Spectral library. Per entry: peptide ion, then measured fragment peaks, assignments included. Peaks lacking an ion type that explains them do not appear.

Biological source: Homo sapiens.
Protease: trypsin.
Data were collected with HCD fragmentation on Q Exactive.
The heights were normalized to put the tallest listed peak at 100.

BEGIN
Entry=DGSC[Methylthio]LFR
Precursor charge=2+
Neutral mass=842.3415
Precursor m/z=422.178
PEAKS
60.0453  40 immonium S; 86.0971  100 immonium L/I; 88.0400  87 a1; 120.0811  36 immonium F; 145.0609  90 a2;
173.0559  89 b2; 175.1191  65 y1; 209.0412  13 internal SC[Methylthio]-CO; 232.0929  20 a3; 237.0363  9 internal SC[Methylthio];
242.0772  26 b3-H2O; 260.0879  26 b3; 305.1595  14 y2-NH3; 322.1873  97 y2; 355.6586  21 y6-H2O++;
435.2714  89 y3; 584.2684  92 y4; 671.3010  55 y5; 728.3201  10 y6
END
Confidence: 0.99

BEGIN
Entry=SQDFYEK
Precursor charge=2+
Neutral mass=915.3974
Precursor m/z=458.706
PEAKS
84.0449  79 immonium E-H2O; 84.0813  73 immonium K-NH3; 101.0712  52 immonium Q; 102.0553  33 immonium E; 120.0809  49 immonium F;
129.1022  100 y1-H2O; 130.0862  32 y1-NH3; 136.0755  44 immonium Y; 147.1124  59 y1; 216.0976  43 b2;
258.1443  24 y2-H2O; 439.2199  18 y3; 701.3077  29 y5
END
Confidence: 0.95

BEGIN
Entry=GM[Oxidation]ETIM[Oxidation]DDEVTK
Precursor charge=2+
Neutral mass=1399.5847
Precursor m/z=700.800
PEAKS
102.0555  13 immonium E; 129.1022  40 y1-H2O; 130.0863  14 y1-NH3; 141.0658  34 b2-CH4SO; 147.1130  45 y1;
205.0642  100 b2; 248.1608  51 y2; 270.1086  28 b3-CH4SO; 277.0853  13 internal M[Oxidation]E; 334.1062  25 b3;
347.2274  18 y3; 417.1444  19 b4-H2O; 435.1545  20 b4; 476.2704  16 y4; 530.2272  20 b5-H2O;
591.2946  20 y5; 668.8005  39 precursor-CH4SO++; 706.3224  34 y6; 789.3619  23 y7-CH4SO; 853.3594  94 y7;
902.4433  17 y8-CH4SO; 966.4473  45 y8; 1067.4933  41 y9; 1196.5334  46 y10
END
Confidence: 0.99

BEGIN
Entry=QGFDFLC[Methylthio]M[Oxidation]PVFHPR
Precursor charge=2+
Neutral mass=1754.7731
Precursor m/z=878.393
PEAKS
168.0765  11 b2-H2O; 175.1188  16 y1; 186.0870  15 b2; 263.1030  10 internal FD; 272.1713  78 y2;
315.1436  6 b3-H2O; 316.1283  19 b3-NH3; 320.1239  8 internal GFD; 333.1552  17 b3; 409.2301  34 y3;
430.1718  28 b4-H2O; 431.1554  56 b4-NH3; 448.1812  12 b4; 556.2986  23 y4; 577.2401  9 b5-H2O;
578.2243  34 b5-NH3; 690.3235  6 b6-H2O; 691.3089  19 b6-NH3; 735.3863  6 y6-NH3; 752.4189  100 y6;
835.4563  26 y7-CH4SO; 840.3049  6 b7-NH3; 869.3876  13 precursor-H2O++; 869.8860  17 precursor-NH3++; 899.4539  16 y7;
984.4531  64 y8-CH4SO; 1048.4515  36 y8; 1097.5354  33 y9-CH4SO; 1161.5348  16 y9; 1244.6068  20 y10-CH4SO;
1308.6013  10 y10; 1359.6332  14 y11-CH4SO; 1423.6252  7 y11
END
Confidence: 0.99